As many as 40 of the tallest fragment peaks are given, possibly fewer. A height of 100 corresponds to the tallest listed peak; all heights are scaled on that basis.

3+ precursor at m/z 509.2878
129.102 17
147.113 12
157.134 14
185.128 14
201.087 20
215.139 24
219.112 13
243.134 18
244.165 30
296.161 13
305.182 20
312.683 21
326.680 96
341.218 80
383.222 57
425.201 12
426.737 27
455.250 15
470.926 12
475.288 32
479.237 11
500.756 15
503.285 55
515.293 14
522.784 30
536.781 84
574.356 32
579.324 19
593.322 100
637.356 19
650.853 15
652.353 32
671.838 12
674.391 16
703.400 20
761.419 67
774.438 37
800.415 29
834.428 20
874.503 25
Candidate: RSLASHLSGYIPPK - 99%
Modifications: none
Monoisotopic mass: 1524.8413 Da
Error: +0.2 ppm
Share of listed intensity explained: 63%
Cleavages seen: 9 of 13
Assigned peaks:
129.102	y1-H2O
147.113	y1
157.134	int LA-CO
185.128	int LA
244.165	y2
326.680	b6 2+
341.218	y3
383.222	b7 2+
426.737	b8 2+
455.250	b9 2+
503.285	precursor-H2O 3+
515.293	b5
536.781	b10 2+
593.322	b11 2+
652.353	b6
674.391	y6
761.419	y7
874.503	y8

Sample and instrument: Conditions of this sample: run type: standard. The fragments were produced by HCD. Origin: chemical peptide synthesis.